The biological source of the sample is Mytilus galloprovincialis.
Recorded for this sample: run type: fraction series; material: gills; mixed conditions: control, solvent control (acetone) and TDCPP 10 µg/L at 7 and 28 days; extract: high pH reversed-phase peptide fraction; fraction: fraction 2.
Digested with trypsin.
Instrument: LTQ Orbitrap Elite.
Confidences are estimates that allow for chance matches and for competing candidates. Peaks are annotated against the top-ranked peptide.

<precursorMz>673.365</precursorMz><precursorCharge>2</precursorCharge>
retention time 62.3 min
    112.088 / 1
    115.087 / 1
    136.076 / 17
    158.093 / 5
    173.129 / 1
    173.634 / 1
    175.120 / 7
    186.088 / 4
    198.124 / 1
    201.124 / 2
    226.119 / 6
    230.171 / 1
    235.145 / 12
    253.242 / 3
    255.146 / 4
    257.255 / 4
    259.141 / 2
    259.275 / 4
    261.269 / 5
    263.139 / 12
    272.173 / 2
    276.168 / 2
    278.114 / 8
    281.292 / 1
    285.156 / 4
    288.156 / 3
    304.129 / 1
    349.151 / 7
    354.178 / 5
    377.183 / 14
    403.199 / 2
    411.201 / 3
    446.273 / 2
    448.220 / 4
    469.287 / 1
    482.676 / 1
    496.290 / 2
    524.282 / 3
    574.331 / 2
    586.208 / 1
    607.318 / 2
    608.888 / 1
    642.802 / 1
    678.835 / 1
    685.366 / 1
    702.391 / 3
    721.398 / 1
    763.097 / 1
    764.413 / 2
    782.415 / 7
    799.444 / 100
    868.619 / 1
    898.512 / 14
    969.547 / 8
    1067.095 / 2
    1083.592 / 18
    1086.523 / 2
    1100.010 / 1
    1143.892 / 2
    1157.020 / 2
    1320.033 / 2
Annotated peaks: 175.120 -> y1, 276.168 -> y2, 446.273 -> y4, 574.331 -> y5, 702.391 -> y6, 799.444 -> y7, 898.512 -> y8, 969.547 -> y9, 1083.592 -> y10, 263.139 -> b2, 377.183 -> b3, 448.220 -> b4, 158.093 -> y1-NH3, 259.141 -> y2-NH3, 685.366 -> y6-NH3, 782.415 -> y7-NH3, 235.145 -> a2, 186.088 -> internal NA, 198.124 -> internal PQ-CO, 226.119 -> internal PQ, 278.114 -> internal YN, 285.156 -> internal NAV, 349.151 -> internal YNA, 354.178 -> internal PQQ, 411.201 -> internal PQQG, 524.282 -> internal PQQGI, 112.088 -> Imm-R-NH3, 136.076 -> Imm-Y
Shortlist: {"VYNAVPQQGITR": 0.99}
Formula: C59H96N18O18
Intensity explained: 81%
Source protein: phenylalanine--tRNA ligase (MGAL_10B027960, A0A8B6EBF2)
Order taken from the database: V1-Y2, G9-I10